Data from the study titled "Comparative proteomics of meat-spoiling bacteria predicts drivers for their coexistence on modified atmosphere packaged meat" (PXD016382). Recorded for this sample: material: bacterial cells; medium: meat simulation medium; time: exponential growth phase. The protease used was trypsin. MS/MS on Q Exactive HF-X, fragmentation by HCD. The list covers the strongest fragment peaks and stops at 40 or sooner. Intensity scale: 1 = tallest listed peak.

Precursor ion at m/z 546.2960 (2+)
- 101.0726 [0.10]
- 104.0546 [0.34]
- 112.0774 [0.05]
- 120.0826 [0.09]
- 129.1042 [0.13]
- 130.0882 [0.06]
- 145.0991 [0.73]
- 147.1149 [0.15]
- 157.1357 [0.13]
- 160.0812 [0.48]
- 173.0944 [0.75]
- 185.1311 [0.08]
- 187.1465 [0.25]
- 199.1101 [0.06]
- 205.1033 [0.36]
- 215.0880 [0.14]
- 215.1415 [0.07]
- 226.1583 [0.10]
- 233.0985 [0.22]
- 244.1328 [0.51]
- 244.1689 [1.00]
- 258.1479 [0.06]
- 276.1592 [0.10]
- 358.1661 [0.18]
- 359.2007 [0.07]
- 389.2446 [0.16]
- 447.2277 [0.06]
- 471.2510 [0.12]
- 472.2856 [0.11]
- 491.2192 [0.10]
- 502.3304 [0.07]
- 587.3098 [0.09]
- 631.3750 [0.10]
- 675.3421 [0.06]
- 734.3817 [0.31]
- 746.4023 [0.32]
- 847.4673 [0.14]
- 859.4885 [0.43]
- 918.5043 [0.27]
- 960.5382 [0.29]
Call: MTLDEIIEK
Est. probability: 99%
Molecular formula: C47H82N10O17S; Theoretical neutral mass: 1090.5580 Da; Intensity explained: 37%; From protein: Endolytic murein transglycosylase (mltG, A0AAW9K061); Protein positions: 222-230; Organism: Carnobacterium maltaromaticum; Neutral mass: 1090.577 Da; Stretches of unproven order: none
Peaks accounted for:
y1: 147.1149
y2: 276.1592
y3: 389.2446
y4: 502.3304
y5: 631.3750
y6: 746.4023
y7: 859.4885
y8: 960.5382
b2: 233.0985
y1-H2O: 129.1042
y1-NH3: 130.0882
y2-H2O: 258.1479
b2-H2O: 215.0880
a2: 205.1033
internal LDE: 358.1661
internal LDEI: 471.2510
Imm-M: 104.0546